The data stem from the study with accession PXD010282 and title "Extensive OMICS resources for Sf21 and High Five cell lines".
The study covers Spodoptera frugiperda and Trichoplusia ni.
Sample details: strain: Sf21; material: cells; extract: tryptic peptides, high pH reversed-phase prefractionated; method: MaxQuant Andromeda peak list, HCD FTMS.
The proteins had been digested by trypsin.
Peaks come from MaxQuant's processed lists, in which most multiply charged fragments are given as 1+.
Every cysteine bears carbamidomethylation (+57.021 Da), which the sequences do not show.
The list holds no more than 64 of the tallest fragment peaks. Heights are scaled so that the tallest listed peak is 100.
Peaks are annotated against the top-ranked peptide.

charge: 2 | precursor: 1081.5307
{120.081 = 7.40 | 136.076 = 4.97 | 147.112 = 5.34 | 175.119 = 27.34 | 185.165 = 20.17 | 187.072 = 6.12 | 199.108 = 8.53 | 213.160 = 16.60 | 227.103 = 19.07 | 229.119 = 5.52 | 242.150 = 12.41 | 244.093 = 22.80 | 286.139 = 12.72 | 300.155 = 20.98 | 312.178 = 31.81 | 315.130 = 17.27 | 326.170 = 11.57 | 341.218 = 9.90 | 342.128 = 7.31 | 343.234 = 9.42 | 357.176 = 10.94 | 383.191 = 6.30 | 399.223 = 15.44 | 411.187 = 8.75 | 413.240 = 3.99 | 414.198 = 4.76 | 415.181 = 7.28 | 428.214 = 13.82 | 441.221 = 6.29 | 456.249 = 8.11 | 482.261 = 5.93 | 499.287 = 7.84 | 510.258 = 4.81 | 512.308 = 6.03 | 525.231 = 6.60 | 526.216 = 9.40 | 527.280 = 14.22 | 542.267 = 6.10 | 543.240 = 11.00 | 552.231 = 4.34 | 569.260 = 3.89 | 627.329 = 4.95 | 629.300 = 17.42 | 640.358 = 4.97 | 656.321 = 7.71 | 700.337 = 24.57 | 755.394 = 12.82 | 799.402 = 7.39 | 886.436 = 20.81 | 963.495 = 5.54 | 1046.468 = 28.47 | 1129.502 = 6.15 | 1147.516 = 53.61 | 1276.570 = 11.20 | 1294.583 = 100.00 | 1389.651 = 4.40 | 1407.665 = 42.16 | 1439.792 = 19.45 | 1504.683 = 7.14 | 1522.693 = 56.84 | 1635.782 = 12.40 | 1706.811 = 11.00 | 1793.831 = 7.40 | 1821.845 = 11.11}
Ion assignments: [(175.119, "y1"), (312.178, "y2"), (441.221, "y3"), (542.267, "y4"), (629.300, "y5"), (700.337, "y6"), (799.402, "y7"), (886.436, "y8"), (1046.468, "y9"), (1147.516, "y10"), (1294.583, "y11"), (1407.665, "y12"), (1522.693, "y13"), (1635.782, "y14"), (1706.811, "y15"), (1821.845, "y16"), (213.160, "b2"), (341.218, "b3"), (456.249, "b4"), (527.280, "b5"), (755.394, "b7"), (1129.502, "y10-H2O"), (1276.570, "y11-H2O"), (1389.651, "y12-H2O"), (1504.683, "y13-H2O"), (510.258, "b5-NH3"), (185.165, "a2"), (499.287, "a5"), (187.072, "int DA"), (229.119, "int LD"), (242.150, "int LQ"), (244.093, "int QD"), (300.155, "int DAL"), (315.130, "int QDA"), (357.176, "int LQD"), (413.240, "int ALDI"), (415.181, "int DALD"), (428.214, "int LQDA"), (120.081, "imm. F")]
Best candidate: VLQDALDIFTCSVASTEHR
Estimated probability: 99%
Mods: only the fixed ones
Molecular formula: C92H148N26O32S
Monoisotopic mass: 2161.0474 Da
Share of listed intensity explained: 77%
Backbone bonds with an ion: 17 of 18
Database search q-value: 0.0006